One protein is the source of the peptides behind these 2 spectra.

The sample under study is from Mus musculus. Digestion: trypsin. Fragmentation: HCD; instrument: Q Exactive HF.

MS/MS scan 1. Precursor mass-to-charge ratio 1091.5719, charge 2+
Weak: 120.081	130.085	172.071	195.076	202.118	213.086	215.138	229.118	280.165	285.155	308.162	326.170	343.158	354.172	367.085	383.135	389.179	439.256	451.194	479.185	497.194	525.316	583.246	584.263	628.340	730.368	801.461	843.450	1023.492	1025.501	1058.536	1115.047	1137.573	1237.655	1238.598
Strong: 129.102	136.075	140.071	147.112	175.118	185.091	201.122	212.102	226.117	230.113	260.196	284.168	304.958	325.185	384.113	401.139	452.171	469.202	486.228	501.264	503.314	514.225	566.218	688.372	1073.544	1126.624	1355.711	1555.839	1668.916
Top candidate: GNNDILSITQPDIIYQIHK
Confidence: high, 99%
Also possible: n/a
Peak identities: 147.112 [y1]; 284.168 [y2]; 525.316 [y4]; 688.372 [y5]; 801.461 [y6]; 1126.624 [y9]; 1355.711 [y11]; 1555.839 [y13]; 1668.916 [y14]; 172.071 [b2]; 401.139 [b4]; 514.225 [b5]; 129.102 [y1-H2O]; 130.085 [y1-NH3]; 1237.655 [y10-NH3]; 383.135 [b4-H2O]; 384.113 [b4-NH3]; 497.194 [b5-NH3]; 486.228 [a5]; 326.170 [int(PDI)]; 343.158 [int(NDI)]; 439.256 [int(PDII)]; 730.368 [int(PDIIYQ)]; 136.075 [imm. Y]

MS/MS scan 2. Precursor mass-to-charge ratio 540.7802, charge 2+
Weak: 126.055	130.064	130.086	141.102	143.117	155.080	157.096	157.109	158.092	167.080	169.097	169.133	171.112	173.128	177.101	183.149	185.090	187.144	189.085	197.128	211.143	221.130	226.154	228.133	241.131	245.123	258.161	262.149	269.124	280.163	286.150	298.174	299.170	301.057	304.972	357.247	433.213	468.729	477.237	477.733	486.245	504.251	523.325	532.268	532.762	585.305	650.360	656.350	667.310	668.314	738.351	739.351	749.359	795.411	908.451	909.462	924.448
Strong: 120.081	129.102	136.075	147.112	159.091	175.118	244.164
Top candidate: RELWAYSR
Confidence: high, 99%
Also possible: n/a
Peak identities: 175.118 [y1]; 262.149 [y2]; 795.411 [y6]; 924.448 [y7]; 286.150 [b2]; 585.305 [b4]; 656.350 [b5]; 157.109 [y1-H2O]; 158.092 [y1-NH3]; 245.123 [y2-NH3]; 269.124 [b2-NH3]; 258.161 [a2]; 532.268 [precursor-NH3++]; 136.075 [imm. Y]; 159.091 [imm. W]

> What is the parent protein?
Methionine synthase (Mtr, A6H5Y3).

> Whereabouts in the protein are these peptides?
GNNDILSITQPDIIYQIHK (52-70), RELWAYSR (1135-1142).

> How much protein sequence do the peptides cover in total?
27 of 1253 amino acid residues (2%).